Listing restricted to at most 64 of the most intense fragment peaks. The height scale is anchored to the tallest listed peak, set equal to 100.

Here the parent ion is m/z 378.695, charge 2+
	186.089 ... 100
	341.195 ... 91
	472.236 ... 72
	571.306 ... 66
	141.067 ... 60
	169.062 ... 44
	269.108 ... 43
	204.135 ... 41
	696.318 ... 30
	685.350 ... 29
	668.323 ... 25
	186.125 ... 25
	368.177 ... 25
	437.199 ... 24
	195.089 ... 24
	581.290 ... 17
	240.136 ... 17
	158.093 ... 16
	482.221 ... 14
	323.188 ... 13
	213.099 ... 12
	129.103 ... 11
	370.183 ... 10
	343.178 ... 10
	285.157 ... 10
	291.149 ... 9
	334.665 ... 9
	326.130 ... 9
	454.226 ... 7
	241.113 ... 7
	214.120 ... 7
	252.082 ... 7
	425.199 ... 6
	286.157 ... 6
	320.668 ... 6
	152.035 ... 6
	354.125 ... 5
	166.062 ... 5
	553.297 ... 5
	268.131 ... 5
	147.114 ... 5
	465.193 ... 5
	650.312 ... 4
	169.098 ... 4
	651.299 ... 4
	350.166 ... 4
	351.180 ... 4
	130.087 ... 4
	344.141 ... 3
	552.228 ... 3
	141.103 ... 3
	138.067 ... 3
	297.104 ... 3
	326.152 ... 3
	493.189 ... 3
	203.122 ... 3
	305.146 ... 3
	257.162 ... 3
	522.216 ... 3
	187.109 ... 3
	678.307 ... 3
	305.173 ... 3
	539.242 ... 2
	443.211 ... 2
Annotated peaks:
147.114 → y1
204.135 → y2
341.195 → y3
472.236 → y4
571.306 → y5
286.157 → y5++
685.350 → y6
343.178 → y6++
186.089 → b2
285.157 → b3
129.103 → y1-H2O
130.087 → y1-NH3
186.125 → y2-H2O
187.109 → y2-NH3
454.226 → y4-H2O
668.323 → y6-NH3
334.665 → y6-NH3++
169.062 → b2-NH3
268.131 → b3-NH3
158.093 → a2
257.162 → a3
370.183 → precursor-NH3++
195.089 → internal-HG
214.120 → internal-NV
241.113 → internal-MH-CO
269.108 → internal-MH
326.130 → internal-MHG
368.177 → internal-VMH
425.199 → internal-VMHG
482.221 → internal-NVMH
Leading candidate: ANVMHGK - 0.99
Modifications: none; Chemical formula: C31H53N11O9S; Bonds covered: 6 of 6; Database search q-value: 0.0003; Precursor neutral mass: 755.375 Da; Peptide ends: one end was not made by the enzyme; Order taken from the database: none

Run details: Proteins were proteolysed with trypsin. MS2 spectra: HCD, acquired on Orbitrap Exploris 480.